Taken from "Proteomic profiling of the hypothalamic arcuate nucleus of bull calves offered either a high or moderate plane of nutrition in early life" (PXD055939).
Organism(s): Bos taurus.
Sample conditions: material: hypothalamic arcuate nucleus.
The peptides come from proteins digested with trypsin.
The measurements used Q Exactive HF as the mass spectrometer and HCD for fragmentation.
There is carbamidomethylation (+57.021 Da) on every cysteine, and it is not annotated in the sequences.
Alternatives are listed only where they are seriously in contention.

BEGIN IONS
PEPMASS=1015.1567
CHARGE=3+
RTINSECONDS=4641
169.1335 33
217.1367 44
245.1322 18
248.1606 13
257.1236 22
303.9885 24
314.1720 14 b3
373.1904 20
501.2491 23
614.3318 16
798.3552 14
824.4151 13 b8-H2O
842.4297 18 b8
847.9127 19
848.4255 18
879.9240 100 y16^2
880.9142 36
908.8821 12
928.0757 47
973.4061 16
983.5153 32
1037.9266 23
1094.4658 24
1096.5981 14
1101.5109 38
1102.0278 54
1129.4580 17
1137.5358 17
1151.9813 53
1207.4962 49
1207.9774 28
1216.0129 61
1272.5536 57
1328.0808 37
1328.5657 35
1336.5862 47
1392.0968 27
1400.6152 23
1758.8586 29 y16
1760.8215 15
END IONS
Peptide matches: {"LEATQDLAPSSTAPPEVDAFM[Oxidation]GVESSHLK": "60%", "other": "40%"}
Neutral mass: 3042.448 Da
Likely interfering peptide: LMQQLQDLEECREELDTDEYEETK (3+), giving b2 245.1322, y2 248.1606, b3 373.1904, b4 501.2491, b5 614.3318, y6 798.3552, y9 1129.4580